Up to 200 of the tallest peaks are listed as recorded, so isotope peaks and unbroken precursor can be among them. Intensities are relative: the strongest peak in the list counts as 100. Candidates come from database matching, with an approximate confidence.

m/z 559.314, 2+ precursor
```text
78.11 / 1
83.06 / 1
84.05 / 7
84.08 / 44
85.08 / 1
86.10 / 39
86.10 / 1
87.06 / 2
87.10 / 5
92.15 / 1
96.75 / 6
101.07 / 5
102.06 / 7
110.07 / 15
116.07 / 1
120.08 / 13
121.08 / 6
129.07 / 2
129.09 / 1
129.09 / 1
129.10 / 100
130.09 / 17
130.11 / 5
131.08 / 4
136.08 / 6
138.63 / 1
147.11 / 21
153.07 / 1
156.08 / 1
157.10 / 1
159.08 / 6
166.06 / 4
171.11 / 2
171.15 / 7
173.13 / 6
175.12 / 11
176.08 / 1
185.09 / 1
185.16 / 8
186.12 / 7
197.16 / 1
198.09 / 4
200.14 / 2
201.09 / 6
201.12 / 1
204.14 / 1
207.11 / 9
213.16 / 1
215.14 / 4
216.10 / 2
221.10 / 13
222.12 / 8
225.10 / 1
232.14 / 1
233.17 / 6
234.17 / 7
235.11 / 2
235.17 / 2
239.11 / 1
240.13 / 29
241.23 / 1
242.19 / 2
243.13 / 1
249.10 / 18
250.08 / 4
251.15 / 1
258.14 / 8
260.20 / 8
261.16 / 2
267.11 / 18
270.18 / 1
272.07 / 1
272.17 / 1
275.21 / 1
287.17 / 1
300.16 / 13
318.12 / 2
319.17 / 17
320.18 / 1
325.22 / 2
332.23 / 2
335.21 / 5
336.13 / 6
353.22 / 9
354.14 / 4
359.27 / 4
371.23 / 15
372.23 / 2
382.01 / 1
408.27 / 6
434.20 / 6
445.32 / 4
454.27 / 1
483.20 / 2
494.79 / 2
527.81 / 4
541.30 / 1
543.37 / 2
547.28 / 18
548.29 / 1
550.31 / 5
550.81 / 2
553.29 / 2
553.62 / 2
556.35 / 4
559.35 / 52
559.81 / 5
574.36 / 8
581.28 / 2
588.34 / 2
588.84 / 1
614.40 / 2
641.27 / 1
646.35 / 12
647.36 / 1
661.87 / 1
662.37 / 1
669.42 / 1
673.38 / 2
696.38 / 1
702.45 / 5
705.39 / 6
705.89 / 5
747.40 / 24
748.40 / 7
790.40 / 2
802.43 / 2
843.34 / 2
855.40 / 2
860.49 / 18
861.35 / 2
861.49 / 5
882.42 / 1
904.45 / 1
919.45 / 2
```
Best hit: EKLTVIDGSR - high, 99%
Modifications: none
Bond coverage: 8 of 9
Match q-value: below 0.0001
Protein match: Lethal giant larvae homologue 2 domain-containing protein (TRIADDRAFT_31093, B3S8G3)
Order not fixed by the main ion series: G8-S9
Annotated peaks: immonium E-H2O = 84.05; immonium K-NH3 = 84.08; immonium K-NH3 iso1 = 85.08; immonium L/I = 86.10; immonium L/I iso1 = 87.10; a1 = 102.06; y1 = 175.12; b2-H2O = 240.13; b2 = 258.14; y3 = 319.17; y3 iso1 = 320.18; b3-H2O = 353.22; b3 = 371.23; b3 iso1 = 372.23; y4 = 434.20; b4-H2O = 454.27; y9 2+ = 494.79; y5 = 547.28; y5 iso1 = 548.29; p-H2O 2+ = 550.31; p-H2O 2+ iso1 = 550.81; y6 = 646.35; y6 iso1 = 647.36; y7 = 747.40; y7 iso1 = 748.40; y8 = 860.49; y8 iso1 = 861.49
Likely interfering peptide: EHSFGTSDLKEIGKK/3 at m/z 559.29, with y1 = 147.11; b2 = 267.11; y2 = 275.21; y3 = 332.23; b3 = 354.14; y4 = 445.32; y5 = 574.36; y6 = 702.45

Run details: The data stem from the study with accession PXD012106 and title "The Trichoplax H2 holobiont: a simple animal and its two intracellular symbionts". Taxonomy: Trichoplax sp. H2. Recorded for this sample: material: whole animals. Enzymatic digestion was performed using trypsin. Fragment spectra were generated by HCD and measured on Q Exactive.